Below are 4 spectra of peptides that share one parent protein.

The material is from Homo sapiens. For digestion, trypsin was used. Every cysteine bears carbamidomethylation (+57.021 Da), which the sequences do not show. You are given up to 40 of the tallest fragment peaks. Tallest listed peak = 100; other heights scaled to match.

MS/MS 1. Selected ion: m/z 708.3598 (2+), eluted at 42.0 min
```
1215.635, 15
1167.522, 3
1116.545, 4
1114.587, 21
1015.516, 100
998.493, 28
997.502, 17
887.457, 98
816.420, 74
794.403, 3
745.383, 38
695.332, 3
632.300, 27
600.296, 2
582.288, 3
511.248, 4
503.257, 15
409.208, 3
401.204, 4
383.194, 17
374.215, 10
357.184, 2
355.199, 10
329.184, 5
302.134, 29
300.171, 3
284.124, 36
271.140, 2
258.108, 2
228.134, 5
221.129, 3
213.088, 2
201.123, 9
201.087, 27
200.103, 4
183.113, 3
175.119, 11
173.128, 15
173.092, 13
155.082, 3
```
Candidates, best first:
1. AETVQAALEEAQR (very strong, 99%)
What each peak is: y1 at 175.119 | y3 at 374.215 | y4 at 503.257 | y5 at 632.300 | y6 at 745.383 | y7 at 816.420 | y8 at 887.457 | y9 at 1015.516 | y10 at 1114.587 | y11 at 1215.635 | b2 at 201.087 | b3 at 302.134 | b4 at 401.204 | b6 at 600.296 | y3-17 at 357.184 | y9-18 at 997.502 | y9-17 at 998.493 | b3-18 at 284.124 | b4-18 at 383.194 | b5-18 at 511.248 | b6-18 at 582.288 | a2 at 173.092 | int(TV-28) at 173.128 | int(TV-18) at 183.113 | int(QA) at 200.103 | int(TV) at 201.123 | int(VQ) at 228.134 | int(QAA) at 271.140 | int(TVQ) at 329.184

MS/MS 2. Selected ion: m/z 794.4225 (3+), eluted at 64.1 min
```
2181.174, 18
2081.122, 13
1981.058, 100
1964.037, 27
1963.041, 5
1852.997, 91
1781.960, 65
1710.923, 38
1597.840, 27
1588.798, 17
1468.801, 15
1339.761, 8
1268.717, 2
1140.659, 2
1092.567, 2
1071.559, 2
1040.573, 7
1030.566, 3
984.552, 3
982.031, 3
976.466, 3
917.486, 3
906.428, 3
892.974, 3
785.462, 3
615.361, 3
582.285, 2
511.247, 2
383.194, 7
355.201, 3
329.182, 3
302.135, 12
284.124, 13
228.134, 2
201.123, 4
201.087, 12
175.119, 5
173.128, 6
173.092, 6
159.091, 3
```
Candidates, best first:
1. AETVQAALEEAQRAQGIAQGAIR (very strong, 99%)
What each peak is: y1 at 175.119 | y6 at 615.361 | y8 at 785.462 | y10 at 984.552 | y11 at 1140.659 | y12 at 1268.717 | y13 at 1339.761 | y14 at 1468.801 | y15 at 1597.840 | y16 at 1710.923 | y17 at 1781.960 | y18 at 1852.997 | y19 at 1981.058 | y20^2 at 1040.573 | y21 at 2181.174 | b2 at 201.087 | b3 at 302.135 | y19-18 at 1963.041 | y19-17 at 1964.037 | y19-18^2 at 982.031 | b3-18 at 284.124 | b4-18 at 383.194 | b5-18 at 511.247 | b6-18 at 582.285 | a2 at 173.092 | int(TV-28) at 173.128 | int(TV) at 201.123 | int(VQ) at 228.134 | int(TVQ) at 329.182

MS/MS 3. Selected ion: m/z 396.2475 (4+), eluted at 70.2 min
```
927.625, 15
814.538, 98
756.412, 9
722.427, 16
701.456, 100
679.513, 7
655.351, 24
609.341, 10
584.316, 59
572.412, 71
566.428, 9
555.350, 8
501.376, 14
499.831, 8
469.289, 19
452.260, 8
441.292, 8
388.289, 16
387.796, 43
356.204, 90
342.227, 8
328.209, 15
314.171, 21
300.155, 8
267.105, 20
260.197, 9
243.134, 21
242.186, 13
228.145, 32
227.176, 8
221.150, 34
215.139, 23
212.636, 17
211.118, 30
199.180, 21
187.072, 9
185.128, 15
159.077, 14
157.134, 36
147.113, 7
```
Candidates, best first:
1. ARQLDALLEALKLK (very strong, 99%)
What each peak is: y1 at 147.113 | y2 at 260.197 | y3 at 388.289 | y4 at 501.376 | y5 at 572.412 | y6 at 701.456 | y7 at 814.538 | y8 at 927.625 | y9^2 at 499.831 | b2 at 228.145 | b3 at 356.204 | b4 at 469.289 | b5 at 584.316 | b6 at 655.351 | y2-18 at 242.186 | y6-18^2 at 342.227 | b2-17 at 211.118 | b4-17 at 452.260 | a3 at 328.209 | a4 at 441.292 | int(AL-28) at 157.134 | int(DA-28) at 159.077 | int(AL) at 185.128 | int(DA) at 187.072 | int(LL-28) at 199.180 | int(LE-28) at 215.139 | int(LL) at 227.176 | int(LE) at 243.134 | int(LDA) at 300.155 | int(LEA) at 314.171

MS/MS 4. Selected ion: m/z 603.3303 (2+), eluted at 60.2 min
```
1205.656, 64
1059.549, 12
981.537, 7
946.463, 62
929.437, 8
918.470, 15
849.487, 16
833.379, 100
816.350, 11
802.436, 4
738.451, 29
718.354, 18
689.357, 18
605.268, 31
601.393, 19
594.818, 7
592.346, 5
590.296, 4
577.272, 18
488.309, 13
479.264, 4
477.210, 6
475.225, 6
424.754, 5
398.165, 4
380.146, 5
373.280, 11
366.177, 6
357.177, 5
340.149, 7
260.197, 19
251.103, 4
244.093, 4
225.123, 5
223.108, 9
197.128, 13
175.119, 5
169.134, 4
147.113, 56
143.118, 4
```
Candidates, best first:
1. [-17.0265]-QLDQHLDLLK (very strong, 99%)
What each peak is: y1 at 147.113 | y2 at 260.197 | y3 at 373.280 | y4 at 488.309 | y5 at 601.393 | y6 at 738.451 | y8 at 981.537 | b2 at 225.123 | b3 at 340.149 | b5 at 605.268 | b6 at 718.354 | b7 at 833.379 | b8 at 946.463 | b9 at 1059.549 | y7-17 at 849.487 | y7-18^2 at 424.754 | b7-17 at 816.350 | b8-17 at 929.437 | a2 at 197.128 | a5 at 577.272 | a8 at 918.470 | precursor-17^2 at 594.818 | precursor at 1205.656 | int(DQ) at 244.093 | int(LDQ) at 357.177 | int(HLD) at 366.177 | int(HLDL) at 479.264

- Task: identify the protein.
  Laminin subunit beta-2 (LAMB2, P55268).